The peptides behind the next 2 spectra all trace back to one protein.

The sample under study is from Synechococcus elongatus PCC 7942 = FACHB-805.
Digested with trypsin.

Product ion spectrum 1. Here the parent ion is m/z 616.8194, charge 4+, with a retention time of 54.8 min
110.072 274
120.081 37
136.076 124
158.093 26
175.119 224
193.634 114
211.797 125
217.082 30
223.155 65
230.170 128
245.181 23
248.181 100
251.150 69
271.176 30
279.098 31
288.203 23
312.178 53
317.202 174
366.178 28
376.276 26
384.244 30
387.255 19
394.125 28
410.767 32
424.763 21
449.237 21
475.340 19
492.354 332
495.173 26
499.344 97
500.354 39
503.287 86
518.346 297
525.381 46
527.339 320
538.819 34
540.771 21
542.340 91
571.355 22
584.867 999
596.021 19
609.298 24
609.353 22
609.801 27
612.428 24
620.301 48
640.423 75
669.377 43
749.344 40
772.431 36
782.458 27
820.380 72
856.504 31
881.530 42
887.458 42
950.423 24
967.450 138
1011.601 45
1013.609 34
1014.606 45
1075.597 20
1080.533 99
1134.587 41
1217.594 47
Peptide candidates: {"[TMT6plex]-SPLLTDYDIHLFAEGNHHR": "99%"}
Annotated peaks: 175.119: y1, 312.178: y2, 449.237: y3, 620.301: y5, 749.344: y6, 820.380: y7, 967.450: y8, 1080.533: y9, 540.771: y9++, 1217.594: y10, 609.298: y10++, 317.202: b1, 527.339: b3, 640.423: b4, 856.504: b6, 1134.587: b8, 158.093: y1-NH3, 950.423: y8-NH3, 499.344: a3, 612.428: a4, 366.178: DIH internal, 394.125: DYD internal, 495.173: TDYD internal, 110.072: H immonium, 120.081: F immonium, 136.076: Y immonium, 230.170: intact tag, 609.801: y10++ iso1

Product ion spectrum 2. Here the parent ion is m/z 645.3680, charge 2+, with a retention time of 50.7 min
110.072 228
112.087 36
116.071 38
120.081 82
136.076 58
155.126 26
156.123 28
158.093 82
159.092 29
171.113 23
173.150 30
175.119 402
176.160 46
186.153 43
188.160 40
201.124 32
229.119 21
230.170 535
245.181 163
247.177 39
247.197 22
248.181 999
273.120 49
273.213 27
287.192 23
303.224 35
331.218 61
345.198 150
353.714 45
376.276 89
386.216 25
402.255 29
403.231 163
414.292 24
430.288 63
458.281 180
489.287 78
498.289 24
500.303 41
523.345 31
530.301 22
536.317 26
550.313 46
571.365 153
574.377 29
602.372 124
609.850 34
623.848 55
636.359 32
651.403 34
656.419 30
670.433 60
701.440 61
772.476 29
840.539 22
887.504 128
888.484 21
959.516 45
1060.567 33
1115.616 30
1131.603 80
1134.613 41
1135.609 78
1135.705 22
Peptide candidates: {"[TMT6plex]-TASIVADLDR": "99%"}
Annotated peaks: 175.119: y1, 403.231: y3, 888.484: y8, 959.516: y9, 331.218: b1, 402.255: b2, 489.287: b3, 602.372: b4, 701.440: b5, 772.476: b6, 887.504: b7, 1115.616: b9, 158.093: y1-NH3, 273.120: y2-NH3, 303.224: a1, 574.377: a4, 636.359: parent-H2O++, 112.087: R-NH3 immonium, 230.170: intact tag

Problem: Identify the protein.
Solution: 1,4-alpha-glucan branching enzyme GlgB (glgB, P16954).

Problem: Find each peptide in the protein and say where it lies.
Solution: SPLLTDYDIHLFAEGNHHR (112-130), TASIVADLDR (225-234).

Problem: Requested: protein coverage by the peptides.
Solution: Of the 774 residues in the protein, the peptides cover 29, or 4%.